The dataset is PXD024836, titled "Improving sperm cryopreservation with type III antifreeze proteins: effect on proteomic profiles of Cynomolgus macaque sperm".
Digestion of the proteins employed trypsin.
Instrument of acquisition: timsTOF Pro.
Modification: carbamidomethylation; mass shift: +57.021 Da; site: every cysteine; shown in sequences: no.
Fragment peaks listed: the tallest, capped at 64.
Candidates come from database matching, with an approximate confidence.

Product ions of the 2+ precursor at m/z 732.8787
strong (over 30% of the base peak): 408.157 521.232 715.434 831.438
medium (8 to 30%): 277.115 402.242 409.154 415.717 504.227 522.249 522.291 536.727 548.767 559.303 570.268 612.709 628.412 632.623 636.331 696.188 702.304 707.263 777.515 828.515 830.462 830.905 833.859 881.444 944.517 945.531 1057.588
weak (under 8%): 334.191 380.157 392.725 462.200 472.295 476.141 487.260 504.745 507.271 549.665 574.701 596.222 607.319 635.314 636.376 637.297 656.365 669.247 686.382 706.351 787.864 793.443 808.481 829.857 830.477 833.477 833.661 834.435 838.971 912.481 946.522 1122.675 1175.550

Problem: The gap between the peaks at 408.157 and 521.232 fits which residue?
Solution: The distance between the peaks is 113.075, which fits the residue mass of leucine or isoleucine (L/I), 113.084.

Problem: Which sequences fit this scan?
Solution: EFMILPVGAANFR
Conf.: confident, 98%

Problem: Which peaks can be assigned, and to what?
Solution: 277.12 -> b2, 380.16 -> a3, 408.16 -> b3, 507.27 -> y4, 521.23 -> b4, 635.31 -> y6, 830.46 -> b7, 831.44 -> y8, 944.52 -> y9, 1057.59 -> y10

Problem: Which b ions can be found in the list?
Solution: b2, b3, b4 and b7.

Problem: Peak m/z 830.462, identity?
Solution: The ion b7 accounts for m/z 830.462: the first 7 residues (EFMILPV), charge 1+.

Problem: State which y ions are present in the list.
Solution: y4, y6, y8, y9 and y10.